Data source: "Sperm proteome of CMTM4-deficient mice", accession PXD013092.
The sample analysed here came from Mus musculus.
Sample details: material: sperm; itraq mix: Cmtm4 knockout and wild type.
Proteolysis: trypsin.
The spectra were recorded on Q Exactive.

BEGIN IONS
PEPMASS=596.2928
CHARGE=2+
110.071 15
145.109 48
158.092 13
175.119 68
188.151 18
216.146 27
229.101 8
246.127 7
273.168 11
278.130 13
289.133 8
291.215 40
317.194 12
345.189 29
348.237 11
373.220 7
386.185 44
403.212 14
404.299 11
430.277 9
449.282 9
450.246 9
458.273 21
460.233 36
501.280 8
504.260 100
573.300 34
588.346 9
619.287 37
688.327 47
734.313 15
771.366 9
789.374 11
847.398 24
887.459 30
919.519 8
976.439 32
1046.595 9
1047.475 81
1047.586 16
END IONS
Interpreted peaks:
whole tag: 145.109
y1-NH3: 158.092
y1: 175.119
a1: 188.151
b1: 216.146
internal PM: 229.101
y2-NH3: 289.133
a2: 317.194
b2: 345.189
y3-NH3: 386.185
y3: 403.212
a3: 430.277
b3: 458.273
y4: 504.260
b4: 573.300
y5: 619.287
b5: 688.327
y6: 734.313
b6-H2O: 771.366
b6: 789.374
y7: 847.398
y8: 976.439
Call: [+144.1021]-AELDDTPMR (confidence 99%)
Formula: C46[13C]3H82N13[15N]O18S; Monoisotopic mass: 1190.5723 Da; Share of listed intensity explained: 66%; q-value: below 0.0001; From protein: Splicing factor, proline- and glutamine-rich (Sfpq, Q8VIJ6); Position in protein: 342-350; Taxon: Mus musculus; Neutral mass: 1190.571 Da; Order taken from the database: P7-M8